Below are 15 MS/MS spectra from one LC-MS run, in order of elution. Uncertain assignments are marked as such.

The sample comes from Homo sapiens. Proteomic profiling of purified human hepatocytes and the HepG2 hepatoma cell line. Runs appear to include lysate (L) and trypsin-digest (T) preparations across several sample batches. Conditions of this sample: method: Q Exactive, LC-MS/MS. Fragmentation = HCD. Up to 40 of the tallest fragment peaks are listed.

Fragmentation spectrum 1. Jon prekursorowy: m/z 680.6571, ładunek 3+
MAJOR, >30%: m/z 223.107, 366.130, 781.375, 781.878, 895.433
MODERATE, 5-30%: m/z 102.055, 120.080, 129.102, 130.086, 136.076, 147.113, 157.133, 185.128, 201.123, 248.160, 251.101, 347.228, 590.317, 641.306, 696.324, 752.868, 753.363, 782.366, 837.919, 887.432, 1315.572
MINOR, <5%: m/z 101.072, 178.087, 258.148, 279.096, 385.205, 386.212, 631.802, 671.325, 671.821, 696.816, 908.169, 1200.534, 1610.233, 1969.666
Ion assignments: 147.113 y1 +K, 248.160 y2 +T, 347.228 y3 +V, 590.317 y5 +DQ, 631.802 y11^2, 696.324 y12^2 +E, 752.868 y13^2 +I, 781.375 y14^2 +G, 837.919 y15^2 +L, 895.433 y16^2 +D, 251.101 b2 +SY, 366.130 b3 +D, 129.102 y1-18, 130.086 y1-17, 223.107 a2, 201.123 int(VT), 279.096 int(YD), 101.072 Q immonium, 102.055 E immonium, 136.076 Y immonium, 753.363 y13^2 iso1, 781.878 y14^2 iso1
First choice: SYDLGIENRDATN(deam)DQVTK
Probability: 60%
Alternatives: SYDLGIEN(deam)RDATNDQVTK (35%)
The peaks do not settle the modification site.

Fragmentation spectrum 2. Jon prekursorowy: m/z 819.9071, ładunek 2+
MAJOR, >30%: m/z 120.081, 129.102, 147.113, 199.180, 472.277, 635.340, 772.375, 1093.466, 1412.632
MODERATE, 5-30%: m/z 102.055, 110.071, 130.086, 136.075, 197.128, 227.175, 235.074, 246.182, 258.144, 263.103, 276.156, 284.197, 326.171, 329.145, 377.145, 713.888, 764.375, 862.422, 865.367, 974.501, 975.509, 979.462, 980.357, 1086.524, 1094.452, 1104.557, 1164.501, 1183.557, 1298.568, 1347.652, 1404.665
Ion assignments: 147.113 y1 +K, 276.156 y2 +E, 472.277 y4 +PV, 635.340 y5 +Y, 764.375 y6 +E, 979.462 y8 +NT, 1183.557 y10 +GF, 1298.568 y11 +N(deam), 1412.632 y13 +GG, 227.175 b2 +IL, 284.197 b3 +G, 129.102 y1-18, 130.086 y1-17, 258.144 y2-18, 199.180 a2, 197.128 int(PV), 326.171 int(PVE), 377.145 int(GN(deam)GF), 102.055 E immonium, 120.081 F immonium, 136.075 Y immonium
First choice: ILGGN(deam)GFNTEYPVEK
Probability: 99%

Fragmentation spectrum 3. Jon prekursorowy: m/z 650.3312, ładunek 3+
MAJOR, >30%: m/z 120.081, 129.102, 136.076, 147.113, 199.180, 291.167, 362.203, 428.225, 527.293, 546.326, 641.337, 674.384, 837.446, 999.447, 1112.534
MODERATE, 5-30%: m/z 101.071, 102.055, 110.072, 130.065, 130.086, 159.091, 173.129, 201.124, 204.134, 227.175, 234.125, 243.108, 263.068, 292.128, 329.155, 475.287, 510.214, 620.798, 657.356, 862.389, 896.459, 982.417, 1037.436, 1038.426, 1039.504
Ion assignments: 147.113 y1 +K, 204.134 y2 +G, 291.167 y3 +S, 362.203 y4 +A, 475.287 y5 +L, 546.326 y6 +A, 674.384 y7 +Q, 837.446 y8 +Y, 329.155 b3 +RGD, 428.225 b4 +V, 527.293 b5 +V, 641.337 b6 +N, 999.447 b9 +QDD, 1112.534 b10 +L, 129.102 y1-18, 130.086 y1-17, 657.356 y7-17, 982.417 b9-17, 243.108 int(NQ), 292.128 int(YQ), 101.071 Q immonium, 136.076 Y immonium
First choice: RGDVVNQDDLYQALASGK
Probability: 99%

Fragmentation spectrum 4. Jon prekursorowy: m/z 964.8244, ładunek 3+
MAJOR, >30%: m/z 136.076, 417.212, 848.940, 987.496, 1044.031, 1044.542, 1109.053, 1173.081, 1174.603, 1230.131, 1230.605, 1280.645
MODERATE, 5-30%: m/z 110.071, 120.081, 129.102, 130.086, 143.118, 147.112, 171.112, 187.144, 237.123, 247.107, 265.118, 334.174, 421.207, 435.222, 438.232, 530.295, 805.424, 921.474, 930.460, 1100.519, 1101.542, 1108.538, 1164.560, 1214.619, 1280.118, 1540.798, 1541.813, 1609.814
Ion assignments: 147.112 y1 +K, 438.232 y3 +QY, 1101.542 y9, 1214.619 y10 +L, 1609.814 y14, 805.424 y14^2, 848.940 y15^2 +S, 930.460 y16^2 +Y, 987.496 y17^2 +N, 1044.031 y18^2 +L, 1108.538 y19^2 +E, 1173.081 y20^2 +E, 171.112 b2 +GL, 334.174 b3 +Y, 435.222 b4 +T, 129.102 y1-18, 130.086 y1-17, 421.207 y3-17, 921.474 y16-18^2, 1164.560 y20-17^2, 417.212 b4-18, 530.295 b5-18, 143.118 a2, 237.123 int(YT-28), 247.107 int(YT-18), 265.118 int(YT), 110.071 H immonium, 136.076 Y immonium, 1044.542 y18^2 iso1
First choice: GLYTIEELNYSPQGILHTRGPDQYK
Probability: 99%

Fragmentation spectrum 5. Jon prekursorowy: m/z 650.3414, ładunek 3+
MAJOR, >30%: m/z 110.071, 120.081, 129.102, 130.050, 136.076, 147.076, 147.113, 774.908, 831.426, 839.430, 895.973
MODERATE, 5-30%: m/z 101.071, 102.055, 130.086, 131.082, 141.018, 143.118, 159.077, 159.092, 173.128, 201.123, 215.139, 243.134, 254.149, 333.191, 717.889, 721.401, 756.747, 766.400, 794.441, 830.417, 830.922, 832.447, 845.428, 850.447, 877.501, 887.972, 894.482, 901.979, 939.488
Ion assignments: 147.076 y1 +Q, 721.401 y6, 850.447 y7 +E, 717.889 y12^2, 774.908 y13^2 +N, 839.430 y14^2 +E, 895.973 y15^2 +L, 939.488 y16^2 +S, 159.077 b2 +AS, 845.428 b15^2, 901.979 b16^2 +L, 130.050 y1-17, 243.134 y2-17, 766.400 y13-17^2, 830.922 y14-17^2, 254.149 b3-18, 131.082 a2, 173.128 int(SL-28), 201.123 int(SL), 101.071 Q immonium, 102.055 E immonium, 136.076 Y immonium, 831.426 y14-17^2 iso1
First choice: ASLENSLREVEARYALQ
Probability: 99%

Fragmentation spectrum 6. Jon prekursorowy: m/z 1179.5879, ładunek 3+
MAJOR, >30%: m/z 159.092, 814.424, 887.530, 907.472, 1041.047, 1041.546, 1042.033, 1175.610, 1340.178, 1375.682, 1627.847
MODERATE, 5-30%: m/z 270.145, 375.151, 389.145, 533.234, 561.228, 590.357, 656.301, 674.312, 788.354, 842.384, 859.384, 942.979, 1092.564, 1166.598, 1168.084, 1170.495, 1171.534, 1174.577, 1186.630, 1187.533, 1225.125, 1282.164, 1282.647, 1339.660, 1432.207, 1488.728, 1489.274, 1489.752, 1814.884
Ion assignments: 590.357 y5, 887.530 y8 +PSL, 1627.847 y15, 814.424 y15^2, 907.472 y16^2 +W, 942.979 y17^2 +A, 1041.047 y19^2 +PV, 1175.610 y22^2 +PAT, 1225.125 y23^2 +V, 1282.164 y24^2 +N, 1339.660 y25^2 +N(deam), 1432.207 y27^2 +NA, 375.151 b4, 561.228 b5 +W, 674.312 b6 +L, 788.354 b7 +N, 859.384 b8 +A, 1187.533 b11 +N(deam)NV, 1166.598 y22-18^2, 656.301 b6-18, 1170.495 b11-17, 533.234 a5, 270.145 int(PAT), 389.145 int(SDW), 159.092 W immonium, 1041.546 y19^2 iso1
First choice: ATSDWLNAN(deam)NVPATPVAWPSQEGQNPSLSSIRK
Probability: 70%
Alternatives: ATSDWLNANN(deam)VPATPVAWPSQEGQNPSLSSIRK (15%)
The peaks do not settle the modification site.

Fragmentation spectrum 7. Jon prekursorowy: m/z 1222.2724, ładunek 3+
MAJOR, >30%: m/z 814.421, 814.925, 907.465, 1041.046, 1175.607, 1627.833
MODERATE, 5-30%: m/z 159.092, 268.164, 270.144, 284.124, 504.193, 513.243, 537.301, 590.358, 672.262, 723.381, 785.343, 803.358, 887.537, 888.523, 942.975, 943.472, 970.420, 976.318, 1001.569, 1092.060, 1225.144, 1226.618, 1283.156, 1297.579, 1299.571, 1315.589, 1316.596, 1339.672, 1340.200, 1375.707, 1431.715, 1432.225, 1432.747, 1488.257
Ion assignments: 590.358 y5, 887.537 y8 +PSL, 1001.569 y9 +N, 1627.833 y15, 814.421 y15^2, 907.465 y16^2 +W, 942.975 y17^2 +A, 1041.046 y19^2 +PV, 1175.607 y22^2 +PAT, 1225.144 y23^2 +V, 1431.715 y27^2, 1488.257 y28^2 +L, 504.193 b5, 803.358 b7 +WL, 1315.589 b12, 284.124 b3-18, 672.262 b6-18, 785.343 b7-18, 970.420 b9-18, 1297.579 b12-18, 268.164 int(VPA), 270.144 int(PAT), 537.301 int(PATPVA), 159.092 W immonium, 814.925 y15^2 iso1, 943.472 y17^2 iso1, 1316.596 b12 iso1
First choice: EATSDWLNANNVPATPVAWPSQEGQNPSLSSIRK
Probability: 90%

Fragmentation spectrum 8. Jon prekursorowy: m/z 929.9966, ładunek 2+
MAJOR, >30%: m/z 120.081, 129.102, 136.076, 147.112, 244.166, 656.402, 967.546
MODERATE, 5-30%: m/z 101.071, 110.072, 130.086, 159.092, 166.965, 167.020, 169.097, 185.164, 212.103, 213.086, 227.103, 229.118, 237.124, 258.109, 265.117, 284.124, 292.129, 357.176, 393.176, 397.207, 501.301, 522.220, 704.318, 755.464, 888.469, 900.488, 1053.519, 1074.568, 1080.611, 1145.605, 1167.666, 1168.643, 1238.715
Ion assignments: 147.112 y1 +K, 656.402 y6, 755.464 y7 +V, 967.546 y9 +PD, 1167.666 y11 +SL, 1238.715 y12 +A, 265.117 b2 +TY, 393.176 b3 +Q, 522.220 b4 +E, 129.102 y1-18, 130.086 y1-17, 237.124 a2, 169.097 int(PA), 213.086 int(PD), 229.118 int(EV), 258.109 int(QE), 284.124 int(PAD), 292.129 int(YQ), 357.176 int(QEV), 397.207 int(PADL), 101.071 Q immonium, 136.076 Y immonium
First choice: TYQEVASLPDVPADLLK
Probability: 99%

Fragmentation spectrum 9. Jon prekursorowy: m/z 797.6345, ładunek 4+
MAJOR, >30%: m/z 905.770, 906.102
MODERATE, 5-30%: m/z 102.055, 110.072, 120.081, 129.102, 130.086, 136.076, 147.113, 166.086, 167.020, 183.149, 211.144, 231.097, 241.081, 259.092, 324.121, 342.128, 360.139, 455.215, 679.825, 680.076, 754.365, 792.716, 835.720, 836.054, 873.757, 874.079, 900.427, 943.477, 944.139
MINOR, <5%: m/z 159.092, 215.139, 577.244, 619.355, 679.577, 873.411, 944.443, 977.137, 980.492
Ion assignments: 166.086 y1 +F, 619.355 y5, 754.365 y20^3, 835.720 y22^3 +ED, 873.411 y23^3 +L, 905.770 y24^3 +P, 977.137 y26^3 +TL, 259.092 b2 +EE, 360.139 b3 +T, 241.081 b2-18, 342.128 b3-18, 455.215 b4-18, 102.055 a1, 231.097 a2, 183.149 int(LP-28), 211.144 int(LP), 215.139 int(TL), 120.081 F immonium, 159.092 W immonium, 836.054 y22^3 iso1, 906.102 y24^3 iso1
First choice: EETLPLEDGWWGPGTRSAAREDDSIRPF
Probability: 90%

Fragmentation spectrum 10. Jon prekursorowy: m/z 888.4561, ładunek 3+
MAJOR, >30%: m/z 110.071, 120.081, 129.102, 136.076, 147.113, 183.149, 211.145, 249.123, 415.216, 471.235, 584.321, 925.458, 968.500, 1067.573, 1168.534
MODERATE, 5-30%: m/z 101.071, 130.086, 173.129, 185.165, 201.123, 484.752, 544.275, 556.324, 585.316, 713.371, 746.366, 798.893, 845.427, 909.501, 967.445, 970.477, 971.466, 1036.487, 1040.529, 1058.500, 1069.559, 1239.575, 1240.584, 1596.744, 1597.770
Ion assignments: 147.113 y1 +K, 415.216 y3 +HM, 713.371 y6 +NIA, 925.458 y8 +PD, 1168.534 y10 +DQ, 1239.575 y11 +A, 798.893 y14^2 +PLF, 1040.529 y19^2, 471.235 b4, 584.321 b5 +I, 968.500 b9, 484.752 b9^2, 1067.573 b10 +V, 129.102 y1-18, 130.086 y1-17, 1036.487 y9-17, 556.324 a5, 183.149 int(IP-28), 211.145 int(IP), 544.275 int(PLFAD), 101.071 Q immonium, 110.071 H immonium, 120.081 F immonium, 136.076 Y immonium, 1240.584 y11 iso1
First choice: IYHGIPMVGVPLFADQPDNIAHMK
Probability: 90%

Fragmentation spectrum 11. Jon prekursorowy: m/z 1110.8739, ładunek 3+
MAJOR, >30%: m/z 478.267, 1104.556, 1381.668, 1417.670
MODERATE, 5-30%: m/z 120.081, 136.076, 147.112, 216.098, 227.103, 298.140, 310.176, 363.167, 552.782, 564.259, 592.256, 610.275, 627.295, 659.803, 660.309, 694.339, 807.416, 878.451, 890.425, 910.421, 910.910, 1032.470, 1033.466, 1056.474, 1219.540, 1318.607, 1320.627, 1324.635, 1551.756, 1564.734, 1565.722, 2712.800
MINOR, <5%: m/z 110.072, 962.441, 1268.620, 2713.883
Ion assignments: 147.112 y1 +K, 310.176 y2 +Y, 478.267 y4 +PA, 694.339 y6 +TD, 807.416 y7 +I, 878.451 y8 +A, 1104.556 y10 +PE, 552.782 y10^2, 1324.635 y12 +GY, 1381.668 y13 +G, 1551.756 y15 +GL, 592.256 b5, 962.441 b9, 1033.466 b10 +A, 1219.540 b12 +GE, 610.275 b12^2, 1318.607 b13 +V, 659.803 b13^2, 1417.670 b14 +V, 1564.734 b15 +F, 890.425 b17^2 +NT, 910.421 b18-17^2, 564.259 a5, 216.098 int(NT), 227.103 int(PE), 298.140 int(PEA), 363.167 int(FNT), 627.295 int(PEAITD), 110.072 H immonium, 120.081 F immonium, 136.076 Y immonium, 660.309 b13^2 iso1
First choice: YSFGHPSSVAGEVVFNTGLGGYPEAITDPAYK
Probability: 99%

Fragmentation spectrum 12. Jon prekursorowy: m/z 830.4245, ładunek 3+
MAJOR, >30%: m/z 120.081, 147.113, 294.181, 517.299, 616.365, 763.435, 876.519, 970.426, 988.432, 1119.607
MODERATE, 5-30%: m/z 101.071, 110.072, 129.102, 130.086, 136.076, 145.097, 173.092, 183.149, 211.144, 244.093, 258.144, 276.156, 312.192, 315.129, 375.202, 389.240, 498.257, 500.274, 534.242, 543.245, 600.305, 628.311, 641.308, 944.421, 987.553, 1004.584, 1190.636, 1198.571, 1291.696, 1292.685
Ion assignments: 147.113 y1 +K, 276.156 y2 +E, 389.240 y3 +L, 517.299 y4 +Q, 616.365 y5 +V, 763.435 y6 +F, 876.519 y7 +I, 1004.584 y8 +Q, 1119.607 y9 +D, 1190.636 y10 +A, 1291.696 y11 +T, 628.311 b5, 988.432 b9, 543.245 b10^2 +P, 1198.571 b11 +L, 129.102 y1-18, 130.086 y1-17, 258.144 y2-18, 500.274 y4-17, 987.553 y8-17, 970.426 b9-18, 534.242 b10-18^2, 641.308 b12-18^2, 145.097 int(TA-28), 173.092 int(TA), 183.149 int(PL-28), 211.144 int(PL), 244.093 int(DQ), 294.181 int(TPL-18), 312.192 int(TPL), 315.129 int(ADQ), 375.202 int(FVQ), 498.257 int(PLTAD), 101.071 Q immonium, 110.072 H immonium, 120.081 F immonium, 136.076 Y immonium
First choice: LDVYHSDGTPLTADQIFVQLEK
Probability: 99%

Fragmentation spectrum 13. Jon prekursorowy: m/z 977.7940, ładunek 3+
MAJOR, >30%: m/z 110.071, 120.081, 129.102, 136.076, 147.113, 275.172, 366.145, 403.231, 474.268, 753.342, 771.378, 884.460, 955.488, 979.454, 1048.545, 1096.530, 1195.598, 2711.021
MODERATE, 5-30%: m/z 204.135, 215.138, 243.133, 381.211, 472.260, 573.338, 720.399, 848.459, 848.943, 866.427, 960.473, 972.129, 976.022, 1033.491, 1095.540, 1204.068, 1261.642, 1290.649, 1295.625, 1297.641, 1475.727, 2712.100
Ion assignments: 147.113 y1 +K, 204.135 y2 +G, 275.172 y3 +A, 403.231 y4 +Q, 474.268 y5 +A, 573.338 y6 +V, 720.399 y7 +F, 848.459 y8 +Q, 1048.545 y10 +AE, 1195.598 y11 +F, 771.378 b8, 884.460 b9 +I, 129.102 y1-18, 960.473 y9-17, 972.129 precursor-17^3, 110.071 H immonium, 120.081 F immonium, 136.076 Y immonium
First choice: LGAASAHYIAGTM(ox)EDMTFAEQFVAQAGK
Probability: 45%
Alternatives: LGAASAHYIAGTMEDM(ox)TFAEQFVAQAGK (40%)
The peaks do not settle the modification site.

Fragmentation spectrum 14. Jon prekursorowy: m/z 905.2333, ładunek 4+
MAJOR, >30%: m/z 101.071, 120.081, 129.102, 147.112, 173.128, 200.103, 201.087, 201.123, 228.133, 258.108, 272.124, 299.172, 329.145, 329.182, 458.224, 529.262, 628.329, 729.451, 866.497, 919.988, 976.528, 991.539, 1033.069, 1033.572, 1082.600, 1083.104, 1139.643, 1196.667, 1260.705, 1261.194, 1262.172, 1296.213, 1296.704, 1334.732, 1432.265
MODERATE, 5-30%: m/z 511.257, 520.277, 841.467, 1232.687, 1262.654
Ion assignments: 147.112 y1 +K, 729.451 y7, 1334.732 y12, 919.988 y16^2, 976.528 y17^2 +L, 1033.069 y18^2 +L, 1082.600 y19^2 +V, 1196.667 y21^2 +DL, 1296.213 y24^2 +AGA, 201.123 b2 +SL, 329.182 b3 +Q, 458.224 b4 +E, 529.262 b5 +A, 628.329 b6 +V, 129.102 y1-18, 173.128 a2, 200.103 int(QA), 201.087 int(EA), 228.133 int(VQ), 258.108 int(QE), 272.124 int(AAE), 299.172 int(AVQ), 329.145 int(QEA), 101.071 Q immonium, 120.081 F immonium, 1033.572 y18^2 iso1, 1083.104 y19^2 iso1, 1296.704 y24^2 iso1
First choice: SLQEAVQAAEAGADLVLLDNFKPEELHPTATVLK
Probability: 90%

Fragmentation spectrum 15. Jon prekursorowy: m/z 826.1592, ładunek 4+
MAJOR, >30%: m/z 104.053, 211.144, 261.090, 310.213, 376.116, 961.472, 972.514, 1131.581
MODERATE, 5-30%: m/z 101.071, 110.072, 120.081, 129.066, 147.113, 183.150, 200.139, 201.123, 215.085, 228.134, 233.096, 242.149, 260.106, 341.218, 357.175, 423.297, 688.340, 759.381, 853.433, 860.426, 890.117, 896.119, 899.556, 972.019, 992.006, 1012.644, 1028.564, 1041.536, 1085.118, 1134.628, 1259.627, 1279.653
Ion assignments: 147.113 y1 +K, 688.340 y5, 759.381 y6 +A, 860.426 y7 +T, 961.472 y8 +T, 1131.581 y10 +GL, 1259.627 y11 +Q, 129.066 b2 +GA, 260.106 b3 +M, 101.071 a2, 233.096 int(ME-28), 242.149 int(LQ), 261.090 int(ME), 357.175 int(DLQ), 376.116 int(MED), 104.053 M immonium, 110.072 H immonium, 120.081 F immonium
First choice: GAMEDLQDTFIVHTIEEIQGLTTAHEQFK
Probability: 90%